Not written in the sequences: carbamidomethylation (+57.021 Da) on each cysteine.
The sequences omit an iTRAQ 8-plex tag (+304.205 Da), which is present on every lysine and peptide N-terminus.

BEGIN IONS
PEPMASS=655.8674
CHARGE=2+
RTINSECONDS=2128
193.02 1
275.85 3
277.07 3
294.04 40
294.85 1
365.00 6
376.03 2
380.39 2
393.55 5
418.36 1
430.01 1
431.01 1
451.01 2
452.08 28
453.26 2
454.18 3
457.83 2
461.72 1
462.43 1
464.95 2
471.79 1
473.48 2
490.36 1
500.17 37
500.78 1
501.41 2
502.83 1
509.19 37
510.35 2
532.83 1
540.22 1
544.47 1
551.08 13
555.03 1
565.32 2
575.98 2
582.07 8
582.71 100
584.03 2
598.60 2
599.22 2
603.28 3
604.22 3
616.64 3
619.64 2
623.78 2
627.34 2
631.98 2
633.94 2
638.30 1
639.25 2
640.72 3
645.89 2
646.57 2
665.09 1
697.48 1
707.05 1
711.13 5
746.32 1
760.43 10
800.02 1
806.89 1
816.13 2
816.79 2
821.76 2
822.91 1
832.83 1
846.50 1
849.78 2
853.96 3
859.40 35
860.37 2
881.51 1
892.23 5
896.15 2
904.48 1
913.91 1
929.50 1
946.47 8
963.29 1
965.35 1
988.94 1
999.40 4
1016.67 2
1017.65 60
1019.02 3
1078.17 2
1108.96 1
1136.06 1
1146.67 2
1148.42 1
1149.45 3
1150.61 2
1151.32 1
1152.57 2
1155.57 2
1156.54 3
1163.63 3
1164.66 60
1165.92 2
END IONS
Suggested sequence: NIDIVSAFQ 99%
Modifications: only the fixed ones
Chemical formula: C52[13C]7H95N14[15N]O18
Share of listed intensity explained: 44%
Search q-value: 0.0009
From protein: Dihydroxy-acid dehydratase, mitochondrial (ILV3, P39522)
Protein positions: 184-192
Termini: one end was not made by the enzyme
Order not shown by the fragments: N1-I4
Explained peaks: 1017.65 is b7 | 1164.66 is b8 | 294.04 is y2 | 859.40 is b5 | 452.08 is y4 | 551.08 is y5 | 760.43 is b4 | 946.47 is b6 | 365.00 is y3 | 999.40 is b7-H2O | 453.26 is y4 M+1 | 860.37 is b5 M+1

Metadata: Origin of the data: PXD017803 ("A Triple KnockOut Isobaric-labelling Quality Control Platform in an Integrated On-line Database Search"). The sample was taken from Saccharomyces cerevisiae. Digested with trypsin. Fragmentation method: CID. Fragment masses are of low resolution, good to about 0.5 m/z.